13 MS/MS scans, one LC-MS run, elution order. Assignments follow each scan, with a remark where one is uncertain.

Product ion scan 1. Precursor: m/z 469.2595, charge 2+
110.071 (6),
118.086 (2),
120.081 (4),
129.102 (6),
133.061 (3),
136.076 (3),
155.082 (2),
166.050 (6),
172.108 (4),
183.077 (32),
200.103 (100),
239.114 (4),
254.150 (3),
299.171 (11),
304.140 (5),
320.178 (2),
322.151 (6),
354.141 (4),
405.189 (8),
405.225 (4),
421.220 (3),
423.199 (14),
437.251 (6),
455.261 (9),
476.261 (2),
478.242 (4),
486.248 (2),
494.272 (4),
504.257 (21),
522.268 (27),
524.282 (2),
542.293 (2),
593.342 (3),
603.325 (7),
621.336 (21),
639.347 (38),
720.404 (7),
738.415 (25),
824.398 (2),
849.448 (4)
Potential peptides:
#1 AQVPSHTVV 99%
Modified residues: none | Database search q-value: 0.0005
Fragment annotation:
| m/z | ion |
|---|---|
| 110.07 | imm. H |
| 118.09 | y1 |
| 172.11 | a2 |
| 183.08 | b2-NH3 |
| 200.10 | b2 |
| 239.11 | internal HT |
| 299.17 | b3 |
| 304.14 | internal PSH-H2O |
| 320.18 | y6^2 |
| 322.15 | internal PSH |
| 421.22 | internal VPSH |
| 423.20 | internal PSHT |
| 437.25 | y4-H2O |
| 455.26 | y4 |
| 522.27 | internal PSHTV |
| 524.28 | y5-H2O |
| 542.29 | y5 |
| 621.34 | y6-H2O |
| 639.35 | y6 |
| 720.40 | y7-H2O |
| 738.42 | y7 |
| 849.45 | y8-NH3 |

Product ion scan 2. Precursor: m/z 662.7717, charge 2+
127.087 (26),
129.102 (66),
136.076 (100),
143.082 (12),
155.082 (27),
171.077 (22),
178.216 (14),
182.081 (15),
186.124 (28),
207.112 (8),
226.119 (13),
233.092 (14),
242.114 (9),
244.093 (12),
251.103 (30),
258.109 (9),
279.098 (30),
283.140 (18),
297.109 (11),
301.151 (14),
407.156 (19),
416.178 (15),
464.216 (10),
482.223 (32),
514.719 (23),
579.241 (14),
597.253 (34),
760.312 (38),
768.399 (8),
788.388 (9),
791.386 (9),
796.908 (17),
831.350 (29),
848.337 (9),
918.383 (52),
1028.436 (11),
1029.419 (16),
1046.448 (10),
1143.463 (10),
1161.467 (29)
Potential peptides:
#1 YDQSAYDGKDY 99%
Modified residues: none | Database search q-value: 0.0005
Fragment annotation:
| m/z | ion |
|---|---|
| 136.08 | imm. Y |
| 182.08 | y1 |
| 186.12 | internal GK |
| 244.09 | internal DQ |
| 251.10 | a2 |
| 279.10 | b2 |
| 297.11 | y2 |
| 301.15 | internal DGK |
| 407.16 | b3 |
| 416.18 | y7^2 |
| 464.22 | y4-H2O |
| 482.22 | y4 |
| 514.72 | b9^2 |
| 579.24 | y5-H2O |
| 597.25 | y5 |
| 760.31 | y6 |
| 831.35 | y7 |
| 918.38 | y8 |
| 1028.44 | b9 |
| 1029.42 | y9-NH3 |
| 1046.45 | y9 |
| 1143.46 | b10 |
| 1161.47 | y10 |

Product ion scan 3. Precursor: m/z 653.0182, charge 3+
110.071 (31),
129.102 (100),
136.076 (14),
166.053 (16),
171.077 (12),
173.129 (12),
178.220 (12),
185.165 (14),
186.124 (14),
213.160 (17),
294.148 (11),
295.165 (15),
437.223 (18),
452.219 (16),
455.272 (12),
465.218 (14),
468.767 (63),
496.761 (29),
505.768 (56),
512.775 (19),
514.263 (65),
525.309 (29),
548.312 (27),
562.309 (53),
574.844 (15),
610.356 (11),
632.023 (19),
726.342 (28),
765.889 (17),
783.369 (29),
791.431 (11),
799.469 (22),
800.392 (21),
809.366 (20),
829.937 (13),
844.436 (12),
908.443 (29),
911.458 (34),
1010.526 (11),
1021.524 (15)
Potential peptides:
#1 LSVKAQTAHIVLEDGTKM(+15.99) 90%
Modified residues: oxidation on M18 | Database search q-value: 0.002
Fragment annotation:
| m/z | ion |
|---|---|
| 110.07 | imm. H |
| 166.05 | y1 |
| 173.13 | a2 |
| 294.15 | y2 |
| 452.22 | y4 |
| 468.77 | b9^2 |
| 525.31 | b10^2 |
| 574.84 | b11^2 |
| 610.36 | b6-NH3 |
| 799.47 | b8 |
| 809.37 | y7 |
| 844.44 | y8-CH4SO |
| 908.44 | y8 |
| 1021.52 | y9 |

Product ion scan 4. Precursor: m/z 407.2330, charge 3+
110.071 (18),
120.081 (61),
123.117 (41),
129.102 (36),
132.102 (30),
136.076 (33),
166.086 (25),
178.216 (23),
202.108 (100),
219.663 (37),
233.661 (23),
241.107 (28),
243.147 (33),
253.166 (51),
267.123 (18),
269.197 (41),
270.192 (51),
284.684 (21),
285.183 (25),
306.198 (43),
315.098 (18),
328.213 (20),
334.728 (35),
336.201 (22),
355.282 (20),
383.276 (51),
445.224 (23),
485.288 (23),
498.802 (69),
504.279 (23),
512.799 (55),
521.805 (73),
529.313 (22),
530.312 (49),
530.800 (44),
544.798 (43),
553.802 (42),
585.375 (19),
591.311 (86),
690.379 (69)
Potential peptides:
#1 IRIM(+15.99)VSRSEL 90%
#2 IRIM(+15.99)VSRSEI 10%
Modified residues: oxidation on M4
Fragment annotation for the leading candidate:
| m/z | ion |
|---|---|
| 132.10 | y1 |
| 253.17 | b2-NH3 |
| 270.19 | b2 |
| 355.28 | a3 |
| 383.28 | b3 |
| 504.28 | y4 |
| 521.81 | y9-CH4SO^2 |
| 530.31 | b4 |
| 544.80 | b9^2 |
| 553.80 | y9^2 |
| 591.31 | y5 |
| 690.38 | y6 |

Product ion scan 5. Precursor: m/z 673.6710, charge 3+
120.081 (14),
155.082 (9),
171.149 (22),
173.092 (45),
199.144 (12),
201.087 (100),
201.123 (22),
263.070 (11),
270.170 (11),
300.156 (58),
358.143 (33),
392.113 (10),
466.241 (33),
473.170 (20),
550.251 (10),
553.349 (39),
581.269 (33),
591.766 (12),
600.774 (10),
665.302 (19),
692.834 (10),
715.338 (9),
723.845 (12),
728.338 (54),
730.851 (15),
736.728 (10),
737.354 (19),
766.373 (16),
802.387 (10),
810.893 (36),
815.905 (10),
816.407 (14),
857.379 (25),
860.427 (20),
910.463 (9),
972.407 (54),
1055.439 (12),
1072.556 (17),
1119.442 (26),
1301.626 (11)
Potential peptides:
#1 AEVVFTANDSGPRHYTIAA 90%
Modified residues: none | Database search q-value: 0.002
Fragment annotation:
| m/z | ion |
|---|---|
| 120.08 | imm. F |
| 173.09 | a2 |
| 201.09 | b2 |
| 300.16 | b3 |
| 737.35 | y14^2 |
| 802.39 | y15-NH3^2 |
| 810.89 | y15^2 |
| 860.43 | y16^2 |
| 1072.56 | y10 |
| 1301.63 | y12 |
Likely co-fragmented peptide: EVM(+15.99)DEFDGRSF [z=2] - y4 466.24, y5 581.27, y6 728.34, y7 857.38, y8 972.41, y9 1119.44

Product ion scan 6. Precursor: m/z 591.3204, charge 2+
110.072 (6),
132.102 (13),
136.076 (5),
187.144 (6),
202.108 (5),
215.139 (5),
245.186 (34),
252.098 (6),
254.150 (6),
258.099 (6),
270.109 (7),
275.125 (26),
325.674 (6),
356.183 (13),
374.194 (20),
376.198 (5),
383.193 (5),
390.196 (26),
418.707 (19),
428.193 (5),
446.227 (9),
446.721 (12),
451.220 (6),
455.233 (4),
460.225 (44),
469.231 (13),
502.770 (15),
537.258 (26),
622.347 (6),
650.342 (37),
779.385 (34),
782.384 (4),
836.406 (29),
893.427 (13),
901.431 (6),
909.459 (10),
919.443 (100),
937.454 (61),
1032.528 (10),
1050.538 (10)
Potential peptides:
#1 HHVYLEGTLL 99%
Modified residues: none | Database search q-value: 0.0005
Fragment annotation:
| m/z | ion |
|---|---|
| 110.07 | imm. H |
| 132.10 | y1 |
| 136.08 | imm. Y |
| 187.14 | internal TL-CO |
| 215.14 | internal TL |
| 245.19 | y2 |
| 275.13 | b2 |
| 325.67 | b5^2 |
| 356.18 | b3-H2O |
| 374.19 | b3 |
| 390.20 | b6^2 |
| 418.71 | b7^2 |
| 460.23 | b8-H2O^2 |
| 469.23 | b8^2 |
| 537.26 | b4 |
| 622.35 | a5 |
| 650.34 | b5 |
| 779.39 | b6 |
| 836.41 | b7 |
| 909.46 | a8 |
| 919.44 | b8-H2O |
| 937.45 | b8 |
| 1032.53 | b9-H2O |
| 1050.54 | b9 |

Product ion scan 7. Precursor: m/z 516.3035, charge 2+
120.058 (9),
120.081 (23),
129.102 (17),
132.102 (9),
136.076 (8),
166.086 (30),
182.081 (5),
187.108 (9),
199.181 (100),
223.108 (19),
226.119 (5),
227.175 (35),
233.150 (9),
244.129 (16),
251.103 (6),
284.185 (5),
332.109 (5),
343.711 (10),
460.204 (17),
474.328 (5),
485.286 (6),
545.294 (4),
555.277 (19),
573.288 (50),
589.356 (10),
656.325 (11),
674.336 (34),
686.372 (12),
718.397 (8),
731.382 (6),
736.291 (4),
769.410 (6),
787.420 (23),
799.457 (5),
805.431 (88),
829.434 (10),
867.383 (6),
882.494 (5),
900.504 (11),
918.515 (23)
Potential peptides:
#1 ILSEDKLTI 99%
Modified residues: none | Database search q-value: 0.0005
Fragment annotation:
| m/z | ion |
|---|---|
| 132.10 | y1 |
| 199.18 | a2 |
| 227.18 | b2 |
| 233.15 | y2 |
| 244.13 | internal DK |
| 332.11 | internal SED |
| 460.20 | internal SEDK |
| 474.33 | y4 |
| 589.36 | y5 |
| 686.37 | b6 |
| 718.40 | y6 |
| 787.42 | y7-H2O |
| 799.46 | b7 |
| 805.43 | y7 |
| 882.49 | b8-H2O |
| 900.50 | b8 |
| 918.52 | y8 |

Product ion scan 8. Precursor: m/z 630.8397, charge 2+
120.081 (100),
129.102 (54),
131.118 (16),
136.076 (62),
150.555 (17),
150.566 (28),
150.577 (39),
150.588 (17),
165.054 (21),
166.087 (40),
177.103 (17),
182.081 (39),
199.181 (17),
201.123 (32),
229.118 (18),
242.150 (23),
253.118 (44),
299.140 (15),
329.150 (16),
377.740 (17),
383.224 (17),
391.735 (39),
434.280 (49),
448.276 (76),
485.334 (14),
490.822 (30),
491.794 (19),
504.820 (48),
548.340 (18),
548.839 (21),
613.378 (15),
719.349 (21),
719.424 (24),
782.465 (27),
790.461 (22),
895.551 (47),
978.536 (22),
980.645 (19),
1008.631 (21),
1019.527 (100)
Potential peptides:
#1 IQNDAGVRIQF 75%
#2 other 25%
Fragment annotation:
| m/z | ion |
|---|---|
| 120.08 | imm. F |
| 166.09 | y1 |
| 242.15 | b2 |
| 719.42 | y6 |
| 790.46 | y7 |
| 1019.53 | y9 |

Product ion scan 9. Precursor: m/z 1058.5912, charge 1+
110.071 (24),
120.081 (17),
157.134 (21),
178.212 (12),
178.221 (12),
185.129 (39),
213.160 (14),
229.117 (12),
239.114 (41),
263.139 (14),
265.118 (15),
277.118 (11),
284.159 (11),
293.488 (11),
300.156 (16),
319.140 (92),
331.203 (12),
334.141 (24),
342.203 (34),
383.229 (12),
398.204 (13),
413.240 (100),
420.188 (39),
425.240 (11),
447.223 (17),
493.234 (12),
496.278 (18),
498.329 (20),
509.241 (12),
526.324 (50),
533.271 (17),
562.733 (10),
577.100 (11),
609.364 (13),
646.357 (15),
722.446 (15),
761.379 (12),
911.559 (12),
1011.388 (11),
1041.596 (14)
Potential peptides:
#1 AIIDILTHY 99%
Modified residues: none | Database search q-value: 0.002
Fragment annotation:
| m/z | ion |
|---|---|
| 110.07 | imm. H |
| 157.13 | a2 |
| 185.13 | b2 |
| 229.12 | internal ID |
| 239.11 | internal TH |
| 319.14 | y2 |
| 342.20 | internal IID |
| 413.24 | b4 |
| 420.19 | y3 |
| 498.33 | a5 |
| 526.32 | b5 |
| 533.27 | y4 |
| 646.36 | y5 |
| 722.45 | b7-H2O |
| 761.38 | y6 |

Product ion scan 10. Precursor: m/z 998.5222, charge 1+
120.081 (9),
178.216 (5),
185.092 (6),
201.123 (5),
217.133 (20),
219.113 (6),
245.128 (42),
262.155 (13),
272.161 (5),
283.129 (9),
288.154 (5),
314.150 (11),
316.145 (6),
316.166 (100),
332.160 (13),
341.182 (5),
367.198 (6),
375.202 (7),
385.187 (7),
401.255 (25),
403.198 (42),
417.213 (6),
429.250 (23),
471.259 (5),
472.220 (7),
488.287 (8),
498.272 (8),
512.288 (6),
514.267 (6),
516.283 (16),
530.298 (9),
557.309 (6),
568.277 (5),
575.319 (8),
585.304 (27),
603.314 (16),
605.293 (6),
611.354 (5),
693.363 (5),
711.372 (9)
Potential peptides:
#1 SLSPFAITY 90%
Modified residues: none | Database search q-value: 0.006
Fragment annotation:
| m/z | ion |
|---|---|
| 120.08 | imm. F |
| 201.12 | b2 |
| 283.13 | y2 |
| 288.15 | b3 |
| 367.20 | b4-H2O |
| 514.27 | b5-H2O |
| 575.32 | a6 |
| 585.30 | b6-H2O |
| 603.31 | b6 |
| 693.36 | y6-H2O |
| 711.37 | y6 |

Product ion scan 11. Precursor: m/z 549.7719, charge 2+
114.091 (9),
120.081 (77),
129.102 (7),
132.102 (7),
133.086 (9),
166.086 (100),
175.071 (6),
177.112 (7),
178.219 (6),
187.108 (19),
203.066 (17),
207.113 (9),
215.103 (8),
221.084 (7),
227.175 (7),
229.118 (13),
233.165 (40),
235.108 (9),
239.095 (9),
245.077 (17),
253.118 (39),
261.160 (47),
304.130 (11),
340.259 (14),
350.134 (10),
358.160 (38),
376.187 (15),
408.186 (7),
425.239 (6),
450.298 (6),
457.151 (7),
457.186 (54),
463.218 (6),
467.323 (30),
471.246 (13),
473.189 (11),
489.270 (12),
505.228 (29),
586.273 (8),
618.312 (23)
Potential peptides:
#1 IFIDEIDSF 95%
Modified residues: none | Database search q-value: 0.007
Fragment annotation:
| m/z | ion |
|---|---|
| 120.08 | imm. F |
| 166.09 | y1 |
| 175.07 | internal DS-CO |
| 203.07 | internal DS |
| 229.12 | internal ID |
| 233.17 | a2 |
| 235.11 | y2-H2O |
| 245.08 | internal DE |
| 253.12 | y2 |
| 261.16 | b2 |
| 350.13 | y3-H2O |
| 358.16 | internal IDE |
| 376.19 | internal FID |
| 463.22 | y4-H2O |
| 471.25 | internal IDEI |
| 473.19 | internal DEID |
| 489.27 | b4 |
| 505.23 | internal FIDE |
| 618.31 | b5 |

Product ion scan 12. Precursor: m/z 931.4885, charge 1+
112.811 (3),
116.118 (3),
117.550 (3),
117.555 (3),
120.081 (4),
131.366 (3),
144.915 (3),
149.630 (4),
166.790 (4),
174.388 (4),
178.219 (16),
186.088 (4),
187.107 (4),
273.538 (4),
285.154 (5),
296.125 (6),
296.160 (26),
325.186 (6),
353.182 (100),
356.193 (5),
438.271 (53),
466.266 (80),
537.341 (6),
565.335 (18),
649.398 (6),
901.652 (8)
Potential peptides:
#1 (-17.03)-QLAGLVANY 99%
Modified residues: cyclisation to pyroglutamate on the N-terminus | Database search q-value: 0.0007
Fragment annotation:
| m/z | ion |
|---|---|
| 186.09 | internal AN |
| 285.15 | internal VAN |
| 296.13 | y2 |
| 296.16 | b3 |
| 325.19 | a4 |
| 353.18 | b4 |
| 438.27 | a5 |
| 466.27 | b5 |
| 537.34 | a6 |
| 565.34 | b6 |

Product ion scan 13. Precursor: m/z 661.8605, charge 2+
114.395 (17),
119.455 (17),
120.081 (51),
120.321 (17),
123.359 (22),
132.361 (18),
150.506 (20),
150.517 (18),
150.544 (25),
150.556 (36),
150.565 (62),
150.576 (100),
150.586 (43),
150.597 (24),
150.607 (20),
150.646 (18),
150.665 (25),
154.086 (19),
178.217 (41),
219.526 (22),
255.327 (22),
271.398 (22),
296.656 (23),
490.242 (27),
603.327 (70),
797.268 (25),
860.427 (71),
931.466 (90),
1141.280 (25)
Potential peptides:
#1 (-17.03)-QHQLIQEALIF 90%
Modified residues: cyclisation to pyroglutamate on the N-terminus | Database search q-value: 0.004
Fragment annotation:
| m/z | ion |
|---|---|
| 120.08 | imm. F |
| 490.24 | b4 |
| 603.33 | b5 |
| 860.43 | b7 |
| 931.47 | b8 |

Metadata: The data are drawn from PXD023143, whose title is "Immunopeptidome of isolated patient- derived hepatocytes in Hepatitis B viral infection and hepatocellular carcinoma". Organism: Homo sapiens. Experimental condition: extract: HLA-I bound peptides (immunoprecipitation). Protease digestion: not performed. For these measurements the instrument was Orbitrap Fusion Lumos and fragmentation was done by HCD.